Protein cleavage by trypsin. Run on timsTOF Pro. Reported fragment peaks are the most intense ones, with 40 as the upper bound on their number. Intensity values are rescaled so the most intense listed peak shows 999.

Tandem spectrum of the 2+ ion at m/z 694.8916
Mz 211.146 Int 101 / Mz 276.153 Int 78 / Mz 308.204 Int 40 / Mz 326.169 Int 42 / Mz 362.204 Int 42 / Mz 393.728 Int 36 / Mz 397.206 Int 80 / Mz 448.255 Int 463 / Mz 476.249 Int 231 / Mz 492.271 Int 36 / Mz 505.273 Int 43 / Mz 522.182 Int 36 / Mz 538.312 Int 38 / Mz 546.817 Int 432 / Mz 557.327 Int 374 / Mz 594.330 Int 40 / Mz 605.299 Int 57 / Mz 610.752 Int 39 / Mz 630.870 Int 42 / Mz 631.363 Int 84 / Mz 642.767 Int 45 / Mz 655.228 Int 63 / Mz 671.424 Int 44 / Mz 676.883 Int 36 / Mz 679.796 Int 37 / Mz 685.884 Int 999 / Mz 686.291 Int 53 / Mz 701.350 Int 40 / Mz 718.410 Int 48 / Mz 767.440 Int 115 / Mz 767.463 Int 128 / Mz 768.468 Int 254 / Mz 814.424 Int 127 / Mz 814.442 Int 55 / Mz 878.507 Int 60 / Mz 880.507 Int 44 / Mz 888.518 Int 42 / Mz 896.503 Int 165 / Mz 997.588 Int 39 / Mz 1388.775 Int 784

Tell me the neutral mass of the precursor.
1387.769 Da, which is the difference m/z − 1.00728 multiplied by 2.

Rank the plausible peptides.
QPAPVEPLPALEK (prob. 0.99)

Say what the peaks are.
- 276.15: y2
- 326.17: int PVE
- 397.21: int APVE
- 476.25: b5-NH3
- 538.31: y10-NH3^2+
- 546.82: y10^2+
- 557.33: y5
- 605.30: b6-NH3
- 630.87: y12^2+
- 685.88: parent-H2O^2+
- 701.35: b7-H2O
- 767.46: y7
- 814.44: b8-H2O
- 878.51: y8-H2O
- 896.50: y8
- 1388.78: parent

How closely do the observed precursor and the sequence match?
The theoretical value, m/z 694.8928, yields a relative error of -1.8 ppm.

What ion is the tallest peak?
The ion at m/z 685.884 is parent-H2O^2+, corresponding to the whole peptide after loss of water.